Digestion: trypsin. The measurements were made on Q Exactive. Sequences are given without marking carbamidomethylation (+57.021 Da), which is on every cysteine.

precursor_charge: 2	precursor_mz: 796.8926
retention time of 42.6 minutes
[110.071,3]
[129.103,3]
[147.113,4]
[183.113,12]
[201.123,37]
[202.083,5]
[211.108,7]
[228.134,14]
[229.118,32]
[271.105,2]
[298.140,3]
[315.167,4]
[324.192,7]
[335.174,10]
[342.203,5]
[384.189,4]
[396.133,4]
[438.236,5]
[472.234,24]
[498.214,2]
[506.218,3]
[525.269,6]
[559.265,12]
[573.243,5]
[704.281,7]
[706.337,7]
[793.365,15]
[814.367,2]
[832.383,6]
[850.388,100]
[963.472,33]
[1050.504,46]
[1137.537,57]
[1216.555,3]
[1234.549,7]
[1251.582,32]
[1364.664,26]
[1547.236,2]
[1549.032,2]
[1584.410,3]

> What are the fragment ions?
110.071  immonium H
129.103  y1-H2O
147.113  y1
201.123  a2
202.083  int(NS)
211.108  b2-H2O
228.134  int(LN)
229.118  b2
315.167  int(LNS)
324.192  b3-H2O
335.174  y3
342.203  b3
438.236  b4-H2O
472.234  y4
525.269  b5-H2O
559.265  y5
706.337  y6
793.365  y7
832.383  y8-H2O
850.388  y8
963.472  y9
1050.504  y10
1137.537  y11
1234.549  y12-NH3
1251.582  y12
1364.664  y13

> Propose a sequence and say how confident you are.
EVLNSSIGSFSHGMK - 99%